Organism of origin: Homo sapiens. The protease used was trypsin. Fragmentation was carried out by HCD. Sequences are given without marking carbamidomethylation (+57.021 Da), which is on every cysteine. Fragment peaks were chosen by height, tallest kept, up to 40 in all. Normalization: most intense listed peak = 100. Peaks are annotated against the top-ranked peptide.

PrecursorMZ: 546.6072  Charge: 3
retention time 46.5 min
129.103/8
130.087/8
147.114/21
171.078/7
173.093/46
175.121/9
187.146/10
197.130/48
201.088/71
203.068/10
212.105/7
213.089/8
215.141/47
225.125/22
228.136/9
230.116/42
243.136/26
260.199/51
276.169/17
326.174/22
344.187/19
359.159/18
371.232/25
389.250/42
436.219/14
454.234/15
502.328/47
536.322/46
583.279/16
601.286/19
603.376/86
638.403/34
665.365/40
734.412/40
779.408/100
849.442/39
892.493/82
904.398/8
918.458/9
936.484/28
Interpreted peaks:
m/z 603.376: y5
m/z 260.199: y2
m/z 502.328: y4
m/z 215.141: a2
m/z 230.116: int. TQ
m/z 734.412: y6
m/z 849.442: y7
m/z 936.484: y8
m/z 243.136: b2
m/z 371.232: y3-H2O
m/z 326.174: b3-H2O
m/z 225.125: b2-H2O
m/z 147.114: y1
m/z 344.187: b3
m/z 601.286: b5
m/z 359.159: int. TQE
m/z 583.279: b5-H2O
m/z 454.234: b4-H2O
m/z 203.068: int. SD
m/z 918.458: y8-H2O
m/z 129.103: y1-H2O
m/z 130.087: y1-NH3
m/z 904.398: b8
m/z 212.105: int. TQ-H2O
Best candidate: ELTQETSDMTLELK (high)
PTMs: none
Molecular formula: C68H116N16O28S
Calculated monoisotopic mass: 1636.7866 Da
Mass error: +8.1 ppm
Intensity explained: 52%
Protein match: Synaptonemal complex protein 1 (SYCP1, Q15431)
Residues: 529-542
Taxon: Homo sapiens
Precursor neutral mass: 1636.800 Da
Order not fixed by the main ion series: E1-L2, Q4-E5, L11-E12